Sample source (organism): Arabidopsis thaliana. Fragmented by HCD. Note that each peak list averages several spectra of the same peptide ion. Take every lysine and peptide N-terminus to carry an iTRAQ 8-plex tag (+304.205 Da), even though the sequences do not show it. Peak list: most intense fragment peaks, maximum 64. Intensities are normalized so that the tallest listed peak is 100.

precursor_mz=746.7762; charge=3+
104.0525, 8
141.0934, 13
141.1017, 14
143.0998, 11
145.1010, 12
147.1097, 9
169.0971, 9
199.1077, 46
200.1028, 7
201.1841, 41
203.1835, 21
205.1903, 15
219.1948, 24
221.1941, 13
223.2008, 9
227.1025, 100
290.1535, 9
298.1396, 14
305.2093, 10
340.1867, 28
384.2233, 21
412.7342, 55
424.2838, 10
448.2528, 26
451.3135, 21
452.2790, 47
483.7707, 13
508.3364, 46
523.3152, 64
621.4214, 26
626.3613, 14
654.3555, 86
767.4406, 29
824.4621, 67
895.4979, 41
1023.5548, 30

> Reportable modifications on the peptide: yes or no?
No, there is none to report.

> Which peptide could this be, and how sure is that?
FAMLGAAGAIAPEILGK, probability 99%

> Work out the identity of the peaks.
104.05 (imm. M), 141.10 (internal-AP-CO), 169.10 (internal-AP), 199.11 (internal-PE-CO), 200.10 (internal-GAA), 227.10 (internal-PE), 298.14 (internal-APE), 305.21 (tag ion), 340.19 (internal-PEI), 424.28 (a1), 451.31 (y1), 452.28 (b1), 508.34 (y2), 523.32 (b2), 621.42 (y3), 626.36 (a3), 654.36 (b3), 767.44 (b4), 824.46 (b5), 895.50 (b6), 1023.55 (b8)

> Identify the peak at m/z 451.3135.
At m/z 451.3135: y1, corresponding to the last residue (K), charge 1+.

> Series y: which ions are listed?
y1, y2 and y3.